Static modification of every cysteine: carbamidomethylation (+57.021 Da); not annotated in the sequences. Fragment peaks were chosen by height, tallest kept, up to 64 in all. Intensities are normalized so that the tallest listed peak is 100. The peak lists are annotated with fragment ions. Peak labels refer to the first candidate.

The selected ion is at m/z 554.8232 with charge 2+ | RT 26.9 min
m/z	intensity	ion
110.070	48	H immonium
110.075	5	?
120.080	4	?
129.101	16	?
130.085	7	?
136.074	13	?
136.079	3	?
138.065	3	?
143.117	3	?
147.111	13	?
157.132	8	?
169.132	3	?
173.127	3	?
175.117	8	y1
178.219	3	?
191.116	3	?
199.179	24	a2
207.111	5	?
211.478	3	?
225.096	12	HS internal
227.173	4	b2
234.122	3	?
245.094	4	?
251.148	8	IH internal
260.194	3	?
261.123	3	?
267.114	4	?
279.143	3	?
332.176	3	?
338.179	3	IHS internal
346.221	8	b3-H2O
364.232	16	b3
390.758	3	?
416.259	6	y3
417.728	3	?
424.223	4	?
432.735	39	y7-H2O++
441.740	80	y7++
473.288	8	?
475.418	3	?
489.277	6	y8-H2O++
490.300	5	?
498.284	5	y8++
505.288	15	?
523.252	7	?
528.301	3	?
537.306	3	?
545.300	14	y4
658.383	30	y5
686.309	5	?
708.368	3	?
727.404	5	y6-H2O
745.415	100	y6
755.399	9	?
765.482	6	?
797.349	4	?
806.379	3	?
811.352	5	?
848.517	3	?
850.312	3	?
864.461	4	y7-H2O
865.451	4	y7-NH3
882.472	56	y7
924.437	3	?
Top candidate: LIHSLEQLR
Confidence in the match: confident, 99%
Next best: none
Modifications: none
Precursor error: -7.4 ppm
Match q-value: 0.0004
Protein: UvrABC system protein A (Fjoh_4509, A5FBB4)
Position in protein: 532-540
Protein's organism: Flavobacterium johnsoniae
Residues whose order the peaks leave open: Q7-L8

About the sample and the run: Organism(s): Flavobacterium johnsoniae UW101. The sample: strain: UW101; material: soluble fraction; extract: SDS-PAGE gel bands, trypsin digest. Protease used: trypsin. Instrument for these spectra: Orbitrap Fusion Lumos.